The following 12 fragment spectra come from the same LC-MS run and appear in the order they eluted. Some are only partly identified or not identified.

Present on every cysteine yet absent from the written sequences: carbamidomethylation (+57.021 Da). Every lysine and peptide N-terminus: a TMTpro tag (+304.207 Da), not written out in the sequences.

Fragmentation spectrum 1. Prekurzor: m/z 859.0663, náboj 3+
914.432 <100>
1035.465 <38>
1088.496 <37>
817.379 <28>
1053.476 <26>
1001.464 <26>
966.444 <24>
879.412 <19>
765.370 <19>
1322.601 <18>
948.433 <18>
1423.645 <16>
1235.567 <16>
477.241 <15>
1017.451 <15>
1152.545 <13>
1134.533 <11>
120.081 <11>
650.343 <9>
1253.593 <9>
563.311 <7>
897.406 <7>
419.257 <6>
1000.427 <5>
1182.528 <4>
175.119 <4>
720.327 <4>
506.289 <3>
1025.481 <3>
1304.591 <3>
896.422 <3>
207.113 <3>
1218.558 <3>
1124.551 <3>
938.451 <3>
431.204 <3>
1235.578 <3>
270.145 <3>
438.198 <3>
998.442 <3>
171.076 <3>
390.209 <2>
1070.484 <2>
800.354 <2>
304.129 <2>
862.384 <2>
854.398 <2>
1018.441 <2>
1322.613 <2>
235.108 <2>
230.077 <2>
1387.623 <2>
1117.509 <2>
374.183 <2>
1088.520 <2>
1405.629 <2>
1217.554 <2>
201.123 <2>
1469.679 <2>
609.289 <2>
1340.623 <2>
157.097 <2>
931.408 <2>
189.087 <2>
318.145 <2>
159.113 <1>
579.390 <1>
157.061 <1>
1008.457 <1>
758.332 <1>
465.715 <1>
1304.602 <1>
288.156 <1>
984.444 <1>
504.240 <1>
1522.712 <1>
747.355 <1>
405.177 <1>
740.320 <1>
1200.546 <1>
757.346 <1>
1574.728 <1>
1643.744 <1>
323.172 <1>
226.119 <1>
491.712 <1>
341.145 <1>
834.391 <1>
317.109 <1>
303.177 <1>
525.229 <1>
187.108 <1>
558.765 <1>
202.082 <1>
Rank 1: NSGSN[Deamidated]NSSVTSFSSPPQDSSQR 0.95
Molecular formula: C97[13C]7H164N30[15N]2O44; Calculated mass: 2574.1755 Da; Bonds covered: 20 of 21; Precursor neutral mass: 2574.177 Da
Ion assignments:
ion	m/z
y1	175.119
y2	303.177
y3	390.209
y4	477.241
y6	720.327
y7	817.379
y8	914.432
y9	1001.464
y10	1088.496
y11	1235.567
y12	1322.601
y13	1423.645
y14	1522.712
b1	419.257
b2	506.289
b3	563.311
b4	650.343
b5	765.370
b6	879.412
b7	966.444
b8	1053.476
b9	1152.545
b10	1253.593
b11	1340.623
b13	1574.728
y7-NH3	800.354
y8-H2O	896.422
y8-NH3	897.406
y9-NH3	984.444
y10-H2O	1070.484
y11-H2O	1217.554
y12-H2O	1304.591
y13-H2O	1405.629
b5-H2O	747.355
b6-NH3	862.384
b7-H2O	948.433
b9-H2O	1134.533
b10-H2O	1235.578
b11-H2O	1322.613
b12-H2O	1469.679
b14-H2O	1643.744
a7	938.451
a8	1025.481
a9	1124.551
int. SV-CO	159.113
int. TS-H2O	171.076
int. SV	187.108
int. TS	189.087
int. VT	201.123
int. NS	202.082
int. SF-CO	207.113
int. PQ	226.119
int. N[Deamidated]N	230.077
int. SF	235.108
int. SVT-H2O	270.145
int. SVT	288.156
int. SN[Deamidated]N	317.109
int. PPQ	323.172
int. PQD	341.145
int. PPQD	438.198
int. PPQDS	525.229
Imm-F	120.081

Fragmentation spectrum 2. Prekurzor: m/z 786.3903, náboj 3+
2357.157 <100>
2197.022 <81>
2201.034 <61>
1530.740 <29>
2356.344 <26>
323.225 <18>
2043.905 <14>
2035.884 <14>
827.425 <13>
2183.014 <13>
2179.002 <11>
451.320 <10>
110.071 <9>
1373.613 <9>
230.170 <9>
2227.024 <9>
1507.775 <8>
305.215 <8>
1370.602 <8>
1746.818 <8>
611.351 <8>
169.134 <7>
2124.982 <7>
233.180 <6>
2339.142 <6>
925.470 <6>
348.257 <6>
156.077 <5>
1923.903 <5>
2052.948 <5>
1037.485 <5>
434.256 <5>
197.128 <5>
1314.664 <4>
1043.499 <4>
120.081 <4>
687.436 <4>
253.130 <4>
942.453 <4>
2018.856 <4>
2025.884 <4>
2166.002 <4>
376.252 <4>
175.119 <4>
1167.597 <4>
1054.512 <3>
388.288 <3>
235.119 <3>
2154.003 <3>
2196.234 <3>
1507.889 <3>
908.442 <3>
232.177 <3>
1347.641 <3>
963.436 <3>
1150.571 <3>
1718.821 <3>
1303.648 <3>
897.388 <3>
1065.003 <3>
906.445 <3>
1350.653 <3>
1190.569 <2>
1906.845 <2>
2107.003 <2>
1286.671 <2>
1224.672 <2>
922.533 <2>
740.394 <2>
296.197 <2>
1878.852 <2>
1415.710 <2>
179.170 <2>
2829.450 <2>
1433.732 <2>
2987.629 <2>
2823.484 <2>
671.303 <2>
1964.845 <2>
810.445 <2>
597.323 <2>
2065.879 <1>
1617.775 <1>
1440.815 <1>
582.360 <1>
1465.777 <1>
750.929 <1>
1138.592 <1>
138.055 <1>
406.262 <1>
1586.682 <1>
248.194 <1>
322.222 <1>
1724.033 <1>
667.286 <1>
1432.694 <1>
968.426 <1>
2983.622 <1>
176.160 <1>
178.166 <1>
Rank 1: EYGRN[Deamidated]ELFTDSECK 0.99
Molecular formula: C89[13C]14H159N21[15N]4O35S; Calculated mass: 2356.1502 Da; Bonds covered: 12 of 13; Precursor neutral mass: 2356.149 Da
Ion assignments:
ion	m/z
y1	451.320
y2	611.351
y3	740.394
y4	827.425
y5	942.453
y6	1043.499
y7	1190.569
y8	1303.648
y9	1432.694
y13	1923.903
b1	434.256
b2	597.323
b4	810.445
b5	925.470
b6	1054.512
b7	1167.597
b8	1314.664
b9	1415.710
b10	1530.740
b11	1617.775
b12	1746.818
b13	1906.845
b5-NH3	908.442
b6-NH3	1037.485
b7-NH3	1150.571
a1	406.262
a8	1286.671
a12	1718.821
a13	1878.852
precursor	2357.157
Imm-F	120.081
whole tag	305.215

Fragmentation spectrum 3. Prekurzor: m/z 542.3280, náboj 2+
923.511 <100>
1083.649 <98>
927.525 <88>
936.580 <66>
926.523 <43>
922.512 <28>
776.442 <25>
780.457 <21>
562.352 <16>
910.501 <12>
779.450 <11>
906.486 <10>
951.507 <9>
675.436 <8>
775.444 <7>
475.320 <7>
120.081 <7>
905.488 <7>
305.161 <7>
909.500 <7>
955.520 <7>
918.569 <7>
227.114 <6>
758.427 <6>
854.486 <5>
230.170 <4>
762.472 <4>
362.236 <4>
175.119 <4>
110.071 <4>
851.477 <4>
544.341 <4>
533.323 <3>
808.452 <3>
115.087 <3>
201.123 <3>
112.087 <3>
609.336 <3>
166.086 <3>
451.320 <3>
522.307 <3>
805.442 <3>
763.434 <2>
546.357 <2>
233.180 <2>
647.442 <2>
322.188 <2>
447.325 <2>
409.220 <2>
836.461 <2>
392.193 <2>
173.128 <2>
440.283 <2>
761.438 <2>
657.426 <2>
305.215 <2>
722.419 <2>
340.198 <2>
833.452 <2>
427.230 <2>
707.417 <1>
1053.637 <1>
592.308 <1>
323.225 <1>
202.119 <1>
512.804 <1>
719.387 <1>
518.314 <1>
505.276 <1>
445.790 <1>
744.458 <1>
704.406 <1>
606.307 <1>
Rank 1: GLSLSRF 0.90
Molecular formula: C43[13C]7H83N11[15N]2O13; Calculated mass: 1082.6409 Da; Bonds covered: 6 of 6; Precursor neutral mass: 1082.641 Da
Ion assignments:
ion	m/z
y1	166.086
y2	322.188
y3	409.220
y4	522.307
y5	609.336
y6	722.419
b1	362.236
b2	475.320
b3	562.352
b4	675.436
b5	762.472
b6	918.569
y2-NH3	305.161
y3-NH3	392.193
y4-NH3	505.276
y5-NH3	592.308
y6-H2O	704.406
b3-H2O	544.341
b4-H2O	657.426
b5-H2O	744.458
a2	447.325
a4	647.442
precursor-H2O++	533.323
precursor	1083.649
Imm-R-NH3	112.087
Imm-F	120.081
whole tag	305.215

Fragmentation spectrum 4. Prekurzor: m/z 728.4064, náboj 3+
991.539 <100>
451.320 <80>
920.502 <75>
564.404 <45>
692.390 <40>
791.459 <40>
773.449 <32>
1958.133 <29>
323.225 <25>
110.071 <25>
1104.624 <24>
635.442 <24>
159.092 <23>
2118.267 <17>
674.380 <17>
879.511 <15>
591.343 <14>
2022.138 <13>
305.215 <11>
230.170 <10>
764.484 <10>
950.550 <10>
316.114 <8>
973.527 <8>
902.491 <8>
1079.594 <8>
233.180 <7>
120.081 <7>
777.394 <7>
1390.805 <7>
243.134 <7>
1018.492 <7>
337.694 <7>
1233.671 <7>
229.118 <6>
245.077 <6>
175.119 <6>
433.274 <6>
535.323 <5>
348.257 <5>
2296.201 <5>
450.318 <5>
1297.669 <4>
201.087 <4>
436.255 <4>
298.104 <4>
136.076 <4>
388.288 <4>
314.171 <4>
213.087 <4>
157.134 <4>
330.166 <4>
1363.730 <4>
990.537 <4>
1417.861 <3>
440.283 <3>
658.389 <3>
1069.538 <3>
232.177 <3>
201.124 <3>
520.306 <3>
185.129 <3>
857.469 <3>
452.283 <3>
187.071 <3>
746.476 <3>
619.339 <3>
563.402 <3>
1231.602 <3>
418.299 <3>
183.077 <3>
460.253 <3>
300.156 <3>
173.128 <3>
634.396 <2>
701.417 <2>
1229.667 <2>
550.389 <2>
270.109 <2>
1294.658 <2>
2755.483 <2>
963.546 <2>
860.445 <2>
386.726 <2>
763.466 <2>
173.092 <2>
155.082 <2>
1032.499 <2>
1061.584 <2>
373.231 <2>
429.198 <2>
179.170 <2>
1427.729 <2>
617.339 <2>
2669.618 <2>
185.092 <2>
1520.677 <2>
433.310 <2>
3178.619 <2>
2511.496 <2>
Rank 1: QSATVEAIEADEAIK 0.99
Molecular formula: C82[13C]14H161N19[15N]4O33; Calculated mass: 2182.1978 Da; Bonds covered: 14 of 14; Precursor neutral mass: 2182.197 Da
Ion assignments:
ion	m/z
y1	451.320
y2	564.404
y3	635.442
y4	764.484
y5	879.511
y6	950.550
y7	1079.594
b1	433.274
b2	520.306
b3	591.343
b4	692.390
b5	791.459
b6	920.502
b7	991.539
b8	1104.624
b9	1233.671
y1-H2O	433.310
y4-H2O	746.476
y7-H2O	1061.584
b4-H2O	674.380
b5-H2O	773.449
b6-H2O	902.491
b7-H2O	973.527
a5	763.466
a7	963.546
int. AT-H2O	155.082
int. AI-CO	157.134
int. AT	173.092
int. TV-CO	173.128
int. EA-H2O	183.077
int. AI	185.129
int. AD	187.071
int. EA	201.087
int. TV	201.124
int. VE	229.118
int. IE	243.134
int. DE	245.077
int. EAD-H2O	298.104
int. VEA	300.156
int. EAI	314.171
int. EAD	316.114
int. TVE	330.166
int. IEAD	429.198
whole tag	305.215

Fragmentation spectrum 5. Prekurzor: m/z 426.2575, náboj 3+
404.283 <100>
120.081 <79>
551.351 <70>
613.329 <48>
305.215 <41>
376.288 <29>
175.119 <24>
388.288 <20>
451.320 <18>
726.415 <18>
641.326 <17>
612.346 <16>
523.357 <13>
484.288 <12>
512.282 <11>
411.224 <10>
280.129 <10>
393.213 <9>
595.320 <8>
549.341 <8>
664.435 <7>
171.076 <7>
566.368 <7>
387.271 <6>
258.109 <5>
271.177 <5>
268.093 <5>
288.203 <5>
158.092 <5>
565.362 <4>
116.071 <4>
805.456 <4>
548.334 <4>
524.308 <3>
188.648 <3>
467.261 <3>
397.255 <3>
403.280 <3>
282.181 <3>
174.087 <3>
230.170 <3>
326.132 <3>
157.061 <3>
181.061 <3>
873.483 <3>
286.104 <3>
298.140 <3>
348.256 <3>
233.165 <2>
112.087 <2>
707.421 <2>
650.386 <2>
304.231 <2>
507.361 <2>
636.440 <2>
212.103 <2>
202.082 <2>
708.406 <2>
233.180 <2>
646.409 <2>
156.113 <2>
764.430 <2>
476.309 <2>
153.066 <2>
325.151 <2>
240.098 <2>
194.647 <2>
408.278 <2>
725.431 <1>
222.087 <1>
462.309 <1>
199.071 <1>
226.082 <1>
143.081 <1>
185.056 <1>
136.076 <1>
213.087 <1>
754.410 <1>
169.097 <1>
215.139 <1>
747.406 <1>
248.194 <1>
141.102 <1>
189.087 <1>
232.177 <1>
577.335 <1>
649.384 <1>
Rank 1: VFLEN[Ammonia-loss]VIR 0.75
Precursor neutral mass: 1275.751 Da
Ion assignments:
ion	m/z
y1	175.119
y2	288.203
y3	387.271
y4	484.288
y5	613.329
y6	726.415
y7	873.483
b1	404.283
b2	551.351
b3	664.435
y1-NH3	158.092
y2-NH3	271.177
y4-NH3	467.261
y5-H2O	595.320
y6-H2O	708.406
a1	376.288
a2	523.357
a3	636.440
int. EN[Ammonia-loss]V	326.132
Imm-R-NH3	112.087
Imm-F	120.081
whole tag	305.215

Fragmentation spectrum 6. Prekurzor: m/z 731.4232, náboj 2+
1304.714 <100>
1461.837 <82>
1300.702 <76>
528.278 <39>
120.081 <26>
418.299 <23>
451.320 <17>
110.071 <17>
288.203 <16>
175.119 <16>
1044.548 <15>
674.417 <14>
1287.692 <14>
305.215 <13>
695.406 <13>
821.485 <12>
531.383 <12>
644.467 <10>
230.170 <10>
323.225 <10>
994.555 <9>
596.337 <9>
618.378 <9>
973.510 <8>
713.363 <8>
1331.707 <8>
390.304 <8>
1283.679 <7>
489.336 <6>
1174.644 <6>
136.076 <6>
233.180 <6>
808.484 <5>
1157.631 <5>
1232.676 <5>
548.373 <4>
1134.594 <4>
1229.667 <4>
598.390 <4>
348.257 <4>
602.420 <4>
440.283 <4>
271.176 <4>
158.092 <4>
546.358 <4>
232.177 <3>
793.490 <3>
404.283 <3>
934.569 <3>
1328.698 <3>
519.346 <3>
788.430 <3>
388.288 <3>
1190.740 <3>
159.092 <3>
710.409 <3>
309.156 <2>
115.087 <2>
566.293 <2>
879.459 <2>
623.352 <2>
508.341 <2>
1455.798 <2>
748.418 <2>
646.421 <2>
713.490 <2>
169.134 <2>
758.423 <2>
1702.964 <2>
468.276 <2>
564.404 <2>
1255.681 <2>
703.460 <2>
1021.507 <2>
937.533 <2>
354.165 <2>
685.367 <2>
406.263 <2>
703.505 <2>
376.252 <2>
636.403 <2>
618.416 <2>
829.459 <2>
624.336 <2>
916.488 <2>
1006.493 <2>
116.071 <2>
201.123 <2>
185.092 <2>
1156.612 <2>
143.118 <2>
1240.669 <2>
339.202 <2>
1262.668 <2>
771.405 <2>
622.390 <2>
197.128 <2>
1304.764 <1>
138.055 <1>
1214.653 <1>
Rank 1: LAGQFLEE[Dehydrated]LR 0.45 or LAGQFLE[Dehydrated]ELR 0.45
The peaks do not settle the modification site.
Precursor neutral mass: 1460.832 Da
Ion assignments (first sequence):
ion	m/z
y1	175.119
y2	288.203
y4	528.278
y6	788.430
y7	916.488
y8	973.510
y9	1044.548
b1	418.299
b2	489.336
b3	546.358
b4	674.417
b5	821.485
b6	934.569
b8	1174.644
y1-NH3	158.092
y2-NH3	271.176
y5-H2O	623.352
y5-NH3	624.336
y6-NH3	771.405
a1	390.304
a4	646.421
a5	793.490
precursor	1461.837
int. LEE[Dehydrated]	354.165
Imm-F	120.081
whole tag	305.215

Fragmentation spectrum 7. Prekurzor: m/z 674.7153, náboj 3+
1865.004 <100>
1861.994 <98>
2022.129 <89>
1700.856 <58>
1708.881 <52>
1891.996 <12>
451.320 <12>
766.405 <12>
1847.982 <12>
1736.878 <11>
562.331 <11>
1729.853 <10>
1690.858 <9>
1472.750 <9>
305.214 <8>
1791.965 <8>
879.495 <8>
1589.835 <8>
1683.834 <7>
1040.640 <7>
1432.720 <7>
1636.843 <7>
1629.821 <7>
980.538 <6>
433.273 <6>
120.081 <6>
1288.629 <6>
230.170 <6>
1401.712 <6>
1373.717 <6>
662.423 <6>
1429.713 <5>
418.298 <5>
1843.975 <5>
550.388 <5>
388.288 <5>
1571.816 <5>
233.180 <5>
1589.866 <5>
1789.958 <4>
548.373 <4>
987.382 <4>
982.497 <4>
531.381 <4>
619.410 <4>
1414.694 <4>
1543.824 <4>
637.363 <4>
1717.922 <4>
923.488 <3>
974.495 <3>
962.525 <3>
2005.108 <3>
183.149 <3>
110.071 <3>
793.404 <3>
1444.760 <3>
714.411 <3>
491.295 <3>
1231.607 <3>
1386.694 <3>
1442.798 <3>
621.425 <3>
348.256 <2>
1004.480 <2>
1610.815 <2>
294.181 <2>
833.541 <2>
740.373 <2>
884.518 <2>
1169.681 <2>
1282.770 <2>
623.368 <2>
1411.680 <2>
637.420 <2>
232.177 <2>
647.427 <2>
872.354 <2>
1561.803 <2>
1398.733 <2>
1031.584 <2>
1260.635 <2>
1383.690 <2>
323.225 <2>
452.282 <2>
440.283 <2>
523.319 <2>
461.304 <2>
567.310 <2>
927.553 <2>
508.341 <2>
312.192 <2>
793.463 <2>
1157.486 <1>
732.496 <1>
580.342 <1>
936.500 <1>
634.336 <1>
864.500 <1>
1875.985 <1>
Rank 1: no peptide assigned
Precursor neutral mass: 2021.124 Da

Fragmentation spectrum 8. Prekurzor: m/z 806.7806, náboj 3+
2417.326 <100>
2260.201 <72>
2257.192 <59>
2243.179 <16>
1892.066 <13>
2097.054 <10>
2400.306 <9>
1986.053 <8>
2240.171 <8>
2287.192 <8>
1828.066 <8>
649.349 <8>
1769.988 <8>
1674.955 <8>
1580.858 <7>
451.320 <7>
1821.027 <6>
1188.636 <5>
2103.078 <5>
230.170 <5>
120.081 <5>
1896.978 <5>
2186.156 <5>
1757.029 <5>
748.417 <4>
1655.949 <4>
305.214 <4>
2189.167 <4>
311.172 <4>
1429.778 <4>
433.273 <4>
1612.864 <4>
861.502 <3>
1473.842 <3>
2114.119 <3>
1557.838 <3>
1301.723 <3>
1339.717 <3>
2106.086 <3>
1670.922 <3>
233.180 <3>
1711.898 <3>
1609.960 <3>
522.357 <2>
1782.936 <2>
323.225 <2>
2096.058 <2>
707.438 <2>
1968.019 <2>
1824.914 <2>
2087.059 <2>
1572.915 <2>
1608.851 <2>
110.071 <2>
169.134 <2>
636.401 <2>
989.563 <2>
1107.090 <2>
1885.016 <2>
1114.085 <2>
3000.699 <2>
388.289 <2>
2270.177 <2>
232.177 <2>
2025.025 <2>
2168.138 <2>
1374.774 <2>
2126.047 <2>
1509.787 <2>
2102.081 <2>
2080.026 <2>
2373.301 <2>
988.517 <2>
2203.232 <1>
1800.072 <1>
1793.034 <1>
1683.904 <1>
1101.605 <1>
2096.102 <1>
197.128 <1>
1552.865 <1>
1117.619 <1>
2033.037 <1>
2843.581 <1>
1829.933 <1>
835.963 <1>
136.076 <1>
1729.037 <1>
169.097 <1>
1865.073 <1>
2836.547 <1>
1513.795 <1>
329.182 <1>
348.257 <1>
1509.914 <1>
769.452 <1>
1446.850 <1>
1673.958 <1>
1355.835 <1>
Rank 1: none found
Precursor neutral mass: 2417.320 Da

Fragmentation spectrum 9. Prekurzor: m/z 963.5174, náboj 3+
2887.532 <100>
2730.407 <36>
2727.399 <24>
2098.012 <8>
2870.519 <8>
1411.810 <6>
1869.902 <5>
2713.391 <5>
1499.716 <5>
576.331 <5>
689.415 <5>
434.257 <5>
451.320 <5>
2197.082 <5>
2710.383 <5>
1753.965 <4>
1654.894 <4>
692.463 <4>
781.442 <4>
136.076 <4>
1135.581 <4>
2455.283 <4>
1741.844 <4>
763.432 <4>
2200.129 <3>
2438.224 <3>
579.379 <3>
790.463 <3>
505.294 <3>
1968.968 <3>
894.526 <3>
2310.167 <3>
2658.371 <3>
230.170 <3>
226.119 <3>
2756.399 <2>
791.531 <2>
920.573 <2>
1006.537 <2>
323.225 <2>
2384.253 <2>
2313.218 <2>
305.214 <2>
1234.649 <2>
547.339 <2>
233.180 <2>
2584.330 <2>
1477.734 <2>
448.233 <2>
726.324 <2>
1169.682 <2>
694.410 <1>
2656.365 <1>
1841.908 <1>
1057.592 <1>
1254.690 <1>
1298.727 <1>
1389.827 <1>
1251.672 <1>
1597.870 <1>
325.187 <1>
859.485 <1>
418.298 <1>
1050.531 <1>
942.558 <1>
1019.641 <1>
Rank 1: EAALTSEEVGADLEQVEVLQK plus a sodium ion in place of a proton (+21.982 Da), site not determined 0.90
Precursor neutral mass: 2887.530 Da
Ion assignments:
ion	m/z
y1	451.320
y2	579.379
y3	692.463
y4	791.531
y5	920.573
y6	1019.641
y8	1298.727
y9	1411.810
y11	1597.870
y12	1654.894
y13	1753.965
y17	2200.129
y18	2313.218
y19	2384.253
y20	2455.283
b1	434.257
b2	505.294
b3	576.331
b4	689.415
b5	790.463
b7	1006.537
b8	1135.581
b9	1234.649
b12	1477.734
b14	1741.844
b15	1869.902
b16	1968.968
b17	2098.012
b18	2197.082
b19	2310.167
b20	2438.224
b6-H2O	859.485
a15	1841.908
whole tag	305.214

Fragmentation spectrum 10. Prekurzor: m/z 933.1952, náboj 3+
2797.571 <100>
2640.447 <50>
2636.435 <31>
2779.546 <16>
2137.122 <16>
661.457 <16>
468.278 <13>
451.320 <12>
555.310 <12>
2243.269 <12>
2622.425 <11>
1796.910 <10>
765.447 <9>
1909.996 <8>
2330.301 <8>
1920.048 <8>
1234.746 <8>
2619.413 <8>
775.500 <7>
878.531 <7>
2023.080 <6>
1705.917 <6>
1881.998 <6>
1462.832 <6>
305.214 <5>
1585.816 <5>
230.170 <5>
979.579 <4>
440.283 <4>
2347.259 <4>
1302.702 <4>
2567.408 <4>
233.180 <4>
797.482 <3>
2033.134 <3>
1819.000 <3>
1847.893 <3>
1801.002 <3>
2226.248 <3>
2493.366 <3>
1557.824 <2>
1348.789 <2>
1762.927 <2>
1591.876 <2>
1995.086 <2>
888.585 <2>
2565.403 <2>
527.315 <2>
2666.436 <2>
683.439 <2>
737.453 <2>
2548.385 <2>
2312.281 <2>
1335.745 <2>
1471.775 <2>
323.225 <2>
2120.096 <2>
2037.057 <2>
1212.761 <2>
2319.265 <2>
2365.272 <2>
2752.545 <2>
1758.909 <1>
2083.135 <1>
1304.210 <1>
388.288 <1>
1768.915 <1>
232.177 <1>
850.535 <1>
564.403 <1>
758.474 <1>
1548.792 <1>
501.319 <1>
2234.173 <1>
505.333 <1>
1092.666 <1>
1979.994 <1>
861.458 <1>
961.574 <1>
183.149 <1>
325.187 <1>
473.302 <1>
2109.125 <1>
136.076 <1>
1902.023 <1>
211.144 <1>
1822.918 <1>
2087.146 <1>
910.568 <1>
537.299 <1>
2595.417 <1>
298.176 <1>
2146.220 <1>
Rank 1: no peptide assigned
Precursor neutral mass: 2796.564 Da

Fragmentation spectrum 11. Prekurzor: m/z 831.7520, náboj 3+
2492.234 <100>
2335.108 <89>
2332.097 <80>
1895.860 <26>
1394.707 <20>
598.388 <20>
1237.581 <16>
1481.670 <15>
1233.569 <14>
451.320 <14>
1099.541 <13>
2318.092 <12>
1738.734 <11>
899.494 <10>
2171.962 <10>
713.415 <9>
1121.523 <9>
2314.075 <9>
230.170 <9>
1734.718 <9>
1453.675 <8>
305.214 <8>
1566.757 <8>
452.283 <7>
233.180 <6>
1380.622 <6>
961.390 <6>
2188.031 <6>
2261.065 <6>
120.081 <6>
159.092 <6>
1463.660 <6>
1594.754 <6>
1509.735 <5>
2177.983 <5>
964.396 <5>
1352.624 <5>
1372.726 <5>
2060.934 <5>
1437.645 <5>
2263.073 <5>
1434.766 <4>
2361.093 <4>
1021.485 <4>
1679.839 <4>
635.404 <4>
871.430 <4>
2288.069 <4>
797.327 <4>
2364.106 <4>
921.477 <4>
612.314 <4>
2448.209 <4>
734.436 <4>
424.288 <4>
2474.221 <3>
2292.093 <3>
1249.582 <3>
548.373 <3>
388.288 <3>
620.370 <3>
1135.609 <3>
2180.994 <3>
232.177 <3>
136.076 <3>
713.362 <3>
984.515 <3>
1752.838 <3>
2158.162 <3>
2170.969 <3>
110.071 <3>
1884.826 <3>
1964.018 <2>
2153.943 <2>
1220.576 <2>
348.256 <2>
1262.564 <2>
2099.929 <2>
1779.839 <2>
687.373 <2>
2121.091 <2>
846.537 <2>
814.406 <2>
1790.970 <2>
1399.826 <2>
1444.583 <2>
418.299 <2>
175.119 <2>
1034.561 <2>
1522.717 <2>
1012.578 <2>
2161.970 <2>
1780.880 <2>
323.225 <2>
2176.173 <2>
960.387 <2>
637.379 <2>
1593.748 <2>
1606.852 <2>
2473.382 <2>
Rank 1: FCTTGIDGAMTIWDFK with a sodium ion in place of a proton (+21.982 Da) (unlocalised) 0.90
Precursor neutral mass: 2492.234 Da
Ion assignments:
ion	m/z
y1	451.320
y2	598.388
y3	713.415
y4	899.494
y5	1012.578
y9	1372.726
y10	1509.735
y12	1679.839
y13	1780.880
y15++	1021.485
b1	452.283
b2	612.314
b3	713.362
b4	814.406
b5	871.430
b6	984.515
b7	1121.523
b9	1249.582
b10	1380.622
b11	1481.670
b12	1594.754
b14	1895.860
b11-H2O	1463.660
a1	424.288
a10	1352.624
a11	1453.675
a12	1566.757
Imm-F	120.081
Imm-W	159.092
whole tag	305.214

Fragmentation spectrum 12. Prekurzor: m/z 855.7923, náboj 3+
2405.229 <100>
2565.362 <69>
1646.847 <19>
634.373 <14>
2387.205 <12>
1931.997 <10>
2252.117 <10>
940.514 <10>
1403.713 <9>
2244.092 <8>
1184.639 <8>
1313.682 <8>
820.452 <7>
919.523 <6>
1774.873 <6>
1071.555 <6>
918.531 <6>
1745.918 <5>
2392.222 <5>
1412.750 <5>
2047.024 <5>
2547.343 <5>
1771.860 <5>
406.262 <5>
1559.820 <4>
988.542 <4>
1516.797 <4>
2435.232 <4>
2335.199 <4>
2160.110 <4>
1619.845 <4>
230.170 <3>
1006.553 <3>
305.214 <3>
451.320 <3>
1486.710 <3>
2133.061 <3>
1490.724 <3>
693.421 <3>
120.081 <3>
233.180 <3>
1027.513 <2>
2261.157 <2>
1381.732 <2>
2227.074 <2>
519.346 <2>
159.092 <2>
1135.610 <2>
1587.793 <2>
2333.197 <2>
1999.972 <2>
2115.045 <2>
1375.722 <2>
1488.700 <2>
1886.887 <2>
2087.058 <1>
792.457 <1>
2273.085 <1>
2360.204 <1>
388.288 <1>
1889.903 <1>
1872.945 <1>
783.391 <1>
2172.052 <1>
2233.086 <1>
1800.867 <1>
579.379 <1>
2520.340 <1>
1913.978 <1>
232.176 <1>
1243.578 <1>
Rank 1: TIDWVSFVEIMPQNQK plus a sodium ion in place of a proton (+21.982 Da), site not determined 0.90
Precursor neutral mass: 2564.355 Da
Ion assignments:
ion	m/z
y1	451.320
y2	579.379
y3	693.421
y5	918.531
y8	1313.682
y9	1412.750
y10	1559.820
y11	1646.847
y12	1745.918
y13	1931.997
y14	2047.024
y15	2160.110
b1	406.262
b2	519.346
b3	634.373
b4	820.452
b5	919.523
b6	1006.553
b9	1403.713
b10	1516.797
b13	1872.945
b15	2115.045
y13-H2O	1913.978
y15-H2O++	1071.555
b6-H2O	988.542
b7-H2O	1135.610
a4	792.457
a9	1375.722
a15	2087.058
precursor	2565.362
Imm-F	120.081
Imm-W	159.092
whole tag	305.214

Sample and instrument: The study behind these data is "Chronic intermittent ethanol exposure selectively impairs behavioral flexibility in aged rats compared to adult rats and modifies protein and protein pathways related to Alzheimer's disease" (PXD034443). The sample is from Rattus norvegicus. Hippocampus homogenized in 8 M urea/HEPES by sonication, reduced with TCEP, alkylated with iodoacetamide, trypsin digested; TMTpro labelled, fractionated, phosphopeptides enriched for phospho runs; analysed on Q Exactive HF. Recorded for this sample: material: hippocampus; time: aged (70 weeks old at start); tmt mix: ethanol gavage and water gavage rats; fraction: 13. The sample was digested using trypsin. Data were collected on Q Exactive HF.